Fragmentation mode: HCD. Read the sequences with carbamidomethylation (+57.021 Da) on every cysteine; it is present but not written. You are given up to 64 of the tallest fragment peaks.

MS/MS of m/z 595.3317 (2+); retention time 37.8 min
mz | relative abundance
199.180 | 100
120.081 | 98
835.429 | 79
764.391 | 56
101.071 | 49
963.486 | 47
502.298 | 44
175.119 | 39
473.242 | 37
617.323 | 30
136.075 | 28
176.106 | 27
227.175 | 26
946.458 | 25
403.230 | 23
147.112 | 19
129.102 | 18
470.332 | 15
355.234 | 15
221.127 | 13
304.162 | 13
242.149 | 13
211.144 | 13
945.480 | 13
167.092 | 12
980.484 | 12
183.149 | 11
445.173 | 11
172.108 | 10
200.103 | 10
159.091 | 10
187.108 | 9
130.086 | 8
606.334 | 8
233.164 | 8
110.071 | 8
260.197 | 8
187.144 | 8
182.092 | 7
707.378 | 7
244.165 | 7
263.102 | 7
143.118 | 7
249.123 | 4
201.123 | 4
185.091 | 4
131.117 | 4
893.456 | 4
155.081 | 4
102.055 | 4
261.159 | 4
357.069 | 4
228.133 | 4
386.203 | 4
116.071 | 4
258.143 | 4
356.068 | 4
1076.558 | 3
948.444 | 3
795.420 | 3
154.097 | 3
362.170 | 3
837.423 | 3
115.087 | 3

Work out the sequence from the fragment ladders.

The neutral mass of the precursor (m/z 595.3317, 2+) is 1188.649 Da.

The y series goes from the C-terminus, and its starting value is water plus a proton (19.018):
y1 175.119: +156.101 = R
y2 304.162: +129.043 = E
y3 403.230: +99.068 = V
y4 502.298: +99.068 = V
y5 617.323: +115.025 = D
y6 764.391: +147.068 = F
y7 835.429: +71.038 = A
y8 963.486: +128.057 = Q
From the final y ion to the full peptide (MH+): 226.17 = a gap consistent with L/I + L/I

Series: b; read from: N-terminus; start: a proton (1.007):
b2 227.175: +226.168 = a gap consistent with L/I + L/I
b3 355.234: +128.059 = Q

From these steps alone: <226.168>QAFDVVER.

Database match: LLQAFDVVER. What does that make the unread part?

226.168 Da is LL, whose residues add up to 226.168.
Calculated mass 1188.650 Da; observed 1188.649 Da.

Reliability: 99%
Ion assignments: 175.119 = y(1) +R | 304.162 = y(2) +E | 403.230 = y(3) +V | 502.298 = y(4) +V | 617.323 = y(5) +D | 764.391 = y(6) +F | 835.429 = y(7) +A | 963.486 = y(8) +Q | 227.175 = b(2) +LL | 355.234 = b(3) +Q | 386.203 = y(3)-NH3 | 945.480 = y(8)-H2O | 946.458 = y(8)-NH3 | 473.242 = y(8)-H2O 2+ | 199.180 = a(2) | 172.108 = int(QA-CO) | 200.103 = int(QA) | 242.149 = int(LQ) | 263.102 = int(FD) | 362.170 = int(FDV) | 101.071 = imm(Q) | 102.055 = imm(E) | 120.081 = imm(F)